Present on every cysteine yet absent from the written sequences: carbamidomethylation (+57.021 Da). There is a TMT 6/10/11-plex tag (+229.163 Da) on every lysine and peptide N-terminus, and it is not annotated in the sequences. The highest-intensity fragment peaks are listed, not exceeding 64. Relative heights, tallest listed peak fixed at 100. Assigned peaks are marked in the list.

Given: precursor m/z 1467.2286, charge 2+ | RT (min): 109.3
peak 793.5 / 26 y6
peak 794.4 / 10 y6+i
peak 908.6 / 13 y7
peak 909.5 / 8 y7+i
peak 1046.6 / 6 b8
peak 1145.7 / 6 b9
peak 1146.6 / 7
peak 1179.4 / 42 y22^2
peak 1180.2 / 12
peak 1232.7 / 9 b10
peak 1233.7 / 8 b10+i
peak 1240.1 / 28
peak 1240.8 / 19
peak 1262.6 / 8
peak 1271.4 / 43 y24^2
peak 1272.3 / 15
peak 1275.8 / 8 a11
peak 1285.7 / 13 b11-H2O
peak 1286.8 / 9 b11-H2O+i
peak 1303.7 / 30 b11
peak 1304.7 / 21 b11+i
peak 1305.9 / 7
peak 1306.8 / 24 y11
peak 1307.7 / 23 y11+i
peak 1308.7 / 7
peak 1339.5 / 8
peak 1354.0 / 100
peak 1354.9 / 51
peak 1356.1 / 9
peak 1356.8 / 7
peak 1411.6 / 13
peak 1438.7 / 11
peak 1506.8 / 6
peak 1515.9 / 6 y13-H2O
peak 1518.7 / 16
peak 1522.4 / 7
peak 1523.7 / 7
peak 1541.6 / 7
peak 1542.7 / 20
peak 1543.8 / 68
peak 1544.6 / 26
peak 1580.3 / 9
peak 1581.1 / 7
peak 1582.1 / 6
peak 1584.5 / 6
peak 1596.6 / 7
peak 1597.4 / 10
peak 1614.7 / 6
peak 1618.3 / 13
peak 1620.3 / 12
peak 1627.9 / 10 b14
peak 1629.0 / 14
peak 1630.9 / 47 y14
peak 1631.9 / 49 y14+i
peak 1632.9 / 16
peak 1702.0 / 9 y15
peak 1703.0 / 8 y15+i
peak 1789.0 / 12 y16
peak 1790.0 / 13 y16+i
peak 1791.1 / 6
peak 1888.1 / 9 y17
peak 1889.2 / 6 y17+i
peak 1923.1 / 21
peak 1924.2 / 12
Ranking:
- YPSPPMGSVSAPNLPTAEDNLEYVR - good, 90%
Mods: only the fixed ones | Elemental formula: C127[13C]4H202N31[15N]O42S | Monoisotopic mass: 2932.4480 Da | Mass error: -1.8 ppm | Intensity explained: 44% | Bonds covered: 9 of 24 | Source protein: Crk-like protein (CRKL, P46109) | Neutral mass: 2932.443 Da | Residues the ladder does not order: P2-S3, P4-S8, P12-L14, P15-E18, N20-R25

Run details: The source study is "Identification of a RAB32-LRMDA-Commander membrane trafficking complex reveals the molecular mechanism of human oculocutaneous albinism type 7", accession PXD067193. The biological material was derived from Homo sapiens. Conditions of this sample: material: GFP-trap pulldown from cultured cells; treatment: GFP-trap pull-down; method: TMT 10plex, high-pH fractionated, SPS-MS3, Proteome Discoverer result file. Peptides were generated by digestion with trypsin. Precursor fragmentation: CID. Fragments were measured at unit resolution, so match them within 0.5 m/z.